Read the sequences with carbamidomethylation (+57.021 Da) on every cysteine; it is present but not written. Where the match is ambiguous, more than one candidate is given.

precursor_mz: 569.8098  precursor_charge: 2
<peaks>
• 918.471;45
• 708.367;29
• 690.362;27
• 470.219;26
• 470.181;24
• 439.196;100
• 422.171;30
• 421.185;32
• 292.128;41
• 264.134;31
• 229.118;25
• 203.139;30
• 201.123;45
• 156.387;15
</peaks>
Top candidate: QYFIGVLDIA - fair
Measured neutral mass: 1137.605 Da
Peak annotations:
internal-LD-CO: 201.12
y2: 203.14
internal-LD: 229.12
a2: 264.13
b2: 292.13
b3-H2O: 421.19
b3-NH3: 422.17
b3: 439.20
b6-H2O: 690.36
b6: 708.37
b8-H2O: 918.47

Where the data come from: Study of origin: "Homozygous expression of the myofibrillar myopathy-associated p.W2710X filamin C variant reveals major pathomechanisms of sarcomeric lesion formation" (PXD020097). Sample: Mus musculus. Sample conditions: material: soleus muscle fiber sarcoplasm, laser-microdissected; extract: tryptic digest. Protease used: trypsin. Mass spectrometer used: Q Exactive.